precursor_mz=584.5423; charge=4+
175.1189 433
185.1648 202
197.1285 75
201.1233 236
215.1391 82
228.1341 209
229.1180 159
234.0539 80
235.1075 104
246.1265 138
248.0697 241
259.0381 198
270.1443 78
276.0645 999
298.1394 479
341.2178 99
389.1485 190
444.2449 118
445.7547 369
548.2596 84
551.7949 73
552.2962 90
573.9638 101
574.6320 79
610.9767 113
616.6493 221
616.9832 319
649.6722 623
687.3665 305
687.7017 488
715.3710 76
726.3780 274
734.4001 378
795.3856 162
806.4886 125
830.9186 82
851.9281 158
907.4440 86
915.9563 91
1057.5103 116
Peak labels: 175.1189 [y1], 228.1341 [int VQ], 248.0697 [a2], 276.0645 [b2], 341.2178 [int IVQ], 389.1485 [b3], 445.7547 [y7++], 551.7949 [y9++], 552.2962 [y9++ M+1], 573.9638 [y14+++], 616.6493 [y15+++], 616.9832 [y15+++ M+1], 649.6722 [y16+++], 687.3665 [y17+++], 687.7017 [y17+++ M+1], 715.3710 [y12-NH3++], 734.4001 [y6], 795.3856 [y13-NH3++], 851.9281 [y14-NH3++], 915.9563 [y15-NH3++]
Top hit: DC[+57.0215]IVQLC[+57.0215]TSRPDRPMAFLR
Confidence: 90%
Elemental formula: C98H163N31O29S3 | Calculated monoisotopic mass: 2334.1395 Da | Matched intensity: 66% | Cleavages seen: 8 of 18 | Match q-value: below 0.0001 | Neutral mass: 2334.140 Da | Stretches of unproven order: D1-C2, L6-R10, P11-D12, P14-L18

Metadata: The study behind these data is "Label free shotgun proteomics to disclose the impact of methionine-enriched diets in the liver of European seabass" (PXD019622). The sample is from Dicentrarchus labrax. Experimental condition: material: liver; time: 85 days of feeding. Digestion: trypsin. The spectra were recorded on Q Exactive.